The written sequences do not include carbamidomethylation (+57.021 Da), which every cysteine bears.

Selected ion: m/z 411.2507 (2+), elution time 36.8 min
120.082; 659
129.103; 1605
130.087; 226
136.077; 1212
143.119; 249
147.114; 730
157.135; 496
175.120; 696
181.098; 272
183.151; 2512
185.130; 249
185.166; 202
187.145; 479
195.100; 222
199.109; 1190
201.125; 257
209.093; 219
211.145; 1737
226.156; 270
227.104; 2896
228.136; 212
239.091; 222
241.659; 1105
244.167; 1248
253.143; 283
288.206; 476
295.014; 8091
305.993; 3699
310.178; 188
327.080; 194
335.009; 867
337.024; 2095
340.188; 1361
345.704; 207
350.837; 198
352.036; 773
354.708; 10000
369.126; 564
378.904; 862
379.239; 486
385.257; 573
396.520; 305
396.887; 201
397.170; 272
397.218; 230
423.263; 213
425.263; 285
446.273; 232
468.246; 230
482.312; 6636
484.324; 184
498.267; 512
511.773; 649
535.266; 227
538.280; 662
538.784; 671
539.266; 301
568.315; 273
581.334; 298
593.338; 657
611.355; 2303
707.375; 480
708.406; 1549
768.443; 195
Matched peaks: 175.120 y_1 +R | 288.206 y_2 +L | 385.257 y_3 +P | 482.312 y_4 +P | 241.659 y_4^2+ | 611.355 y_5 +E | 708.406 y_6 +P | 354.708 y_6^2+ | 211.145 b_2 +LP | 340.188 b_3 +E | 345.704 y_6-H2O^2+ | 183.151 a_2 | 199.109 int. PE-CO | 209.093 int. PE-H2O | 227.104 int. PE
Proposed peptide: LPEPPLR
Confidence: firm
Modifications: none; Chemical formula: C38H64N10O10; Calculated mass: 820.4807 Da; Explained intensity: 49%; Cleavages seen: 6 of 6; Organism: Homo sapiens; Neutral mass: 820.487 Da

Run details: Taxon: Homo sapiens. Proteolytic enzyme: trypsin. Which fragmentation method? HCD.